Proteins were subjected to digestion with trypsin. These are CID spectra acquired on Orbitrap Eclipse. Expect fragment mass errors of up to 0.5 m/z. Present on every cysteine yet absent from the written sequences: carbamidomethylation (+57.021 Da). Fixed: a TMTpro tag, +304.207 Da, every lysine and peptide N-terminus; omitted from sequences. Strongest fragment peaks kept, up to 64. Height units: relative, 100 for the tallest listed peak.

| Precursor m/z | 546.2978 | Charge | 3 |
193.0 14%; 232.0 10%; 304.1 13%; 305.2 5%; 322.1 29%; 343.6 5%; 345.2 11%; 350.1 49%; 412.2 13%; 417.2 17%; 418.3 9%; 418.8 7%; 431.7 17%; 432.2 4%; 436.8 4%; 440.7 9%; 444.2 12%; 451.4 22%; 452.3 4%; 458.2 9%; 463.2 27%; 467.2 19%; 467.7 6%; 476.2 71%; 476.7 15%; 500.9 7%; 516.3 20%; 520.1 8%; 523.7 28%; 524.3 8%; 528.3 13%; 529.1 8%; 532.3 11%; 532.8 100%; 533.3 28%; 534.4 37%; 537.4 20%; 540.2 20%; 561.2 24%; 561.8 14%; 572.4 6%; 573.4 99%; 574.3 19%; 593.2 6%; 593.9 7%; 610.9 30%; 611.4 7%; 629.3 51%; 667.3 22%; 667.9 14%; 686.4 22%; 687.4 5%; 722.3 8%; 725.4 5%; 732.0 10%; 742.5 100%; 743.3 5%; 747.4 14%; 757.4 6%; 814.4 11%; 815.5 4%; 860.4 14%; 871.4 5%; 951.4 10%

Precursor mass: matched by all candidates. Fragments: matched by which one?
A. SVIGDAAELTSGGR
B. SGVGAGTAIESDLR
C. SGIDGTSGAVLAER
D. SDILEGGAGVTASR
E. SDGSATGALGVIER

Best fit: E
b and y ions matched in the spectrum: 3 for A, 3 for B, 2 for C, 2 for D and 12 for E.

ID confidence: firm, 99%
Explained peaks: 304.1 (y2), 343.6 (y6 2+), 417.2 (y3), 440.7 (b7 2+), 458.2 (y9 2+), 467.2 (b8-H2O 2+), 476.2 (b8 2+), 516.3 (y4), 523.7 (b9-H2O 2+), 532.8 (b9 2+), 537.4 (y11 2+), 561.2 (b10 2+), 573.4 (y5), 574.3 (y5 M+1), 610.9 (b11 2+), 667.3 (b12 2+), 686.4 (y6), 687.4 (y6 M+1), 722.3 (b5), 732.0 (b13 2+), 757.4 (y7), 814.4 (y8), 815.5 (y8 M+1), 951.4 (b8)